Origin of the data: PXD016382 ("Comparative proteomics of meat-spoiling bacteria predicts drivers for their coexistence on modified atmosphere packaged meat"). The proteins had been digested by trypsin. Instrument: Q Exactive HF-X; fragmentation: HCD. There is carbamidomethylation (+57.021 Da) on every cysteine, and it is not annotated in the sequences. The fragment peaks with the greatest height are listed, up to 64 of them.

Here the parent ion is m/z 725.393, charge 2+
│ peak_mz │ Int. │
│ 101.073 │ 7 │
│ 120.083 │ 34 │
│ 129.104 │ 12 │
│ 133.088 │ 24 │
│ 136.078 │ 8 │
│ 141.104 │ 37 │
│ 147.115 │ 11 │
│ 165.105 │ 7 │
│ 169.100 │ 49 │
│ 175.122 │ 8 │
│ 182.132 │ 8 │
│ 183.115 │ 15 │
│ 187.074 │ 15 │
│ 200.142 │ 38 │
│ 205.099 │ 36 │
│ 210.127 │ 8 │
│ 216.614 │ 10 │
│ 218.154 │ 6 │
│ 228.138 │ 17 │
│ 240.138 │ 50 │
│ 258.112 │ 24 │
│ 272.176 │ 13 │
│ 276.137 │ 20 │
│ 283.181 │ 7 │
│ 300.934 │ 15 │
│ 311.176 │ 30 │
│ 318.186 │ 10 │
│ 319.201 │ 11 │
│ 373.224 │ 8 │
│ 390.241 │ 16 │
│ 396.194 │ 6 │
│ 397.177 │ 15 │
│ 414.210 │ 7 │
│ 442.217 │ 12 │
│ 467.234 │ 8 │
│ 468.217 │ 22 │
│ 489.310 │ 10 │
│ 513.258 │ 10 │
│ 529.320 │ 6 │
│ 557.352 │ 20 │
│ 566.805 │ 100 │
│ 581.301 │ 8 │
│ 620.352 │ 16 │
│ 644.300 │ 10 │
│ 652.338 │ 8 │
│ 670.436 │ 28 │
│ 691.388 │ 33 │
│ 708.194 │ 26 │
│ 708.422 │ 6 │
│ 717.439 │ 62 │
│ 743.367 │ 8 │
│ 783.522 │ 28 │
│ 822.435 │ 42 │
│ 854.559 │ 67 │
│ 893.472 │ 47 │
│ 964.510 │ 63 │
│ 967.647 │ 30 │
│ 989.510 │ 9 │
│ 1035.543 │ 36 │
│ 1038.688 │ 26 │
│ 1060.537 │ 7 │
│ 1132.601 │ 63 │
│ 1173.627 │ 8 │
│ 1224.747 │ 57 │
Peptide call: FGLPAAAMAMVATAK
Confidence in the match: 0.99
Molecular formula: C65H108N16O17S2
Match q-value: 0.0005
Measured neutral mass: 1448.771 Da
Specificity: one end was not made by the enzyme
Order taken from the database: F1-G2
Marked peaks: 566.805 is y12++ | 964.510 is y10+ | 1132.601 is y12+ | 240.138 is PAA internal | 893.472 is y9+ | 822.435 is y8+ | 200.142 is y2-H2O+ | 1035.543 is y11+ | 205.099 is b2+ | 120.083 is imm(F) | 691.388 is y7+ | 311.176 is PAAA internal | 620.352 is y6+ | 390.241 is y4+ | 442.217 is PAAAM internal | 129.104 is y1-H2O+ | 147.115 is y1+ | 319.201 is y3+ | 318.186 is b3+ | 489.310 is y5+ | 513.258 is PAAAMA internal | 1060.537 is b11+ | 218.154 is y2+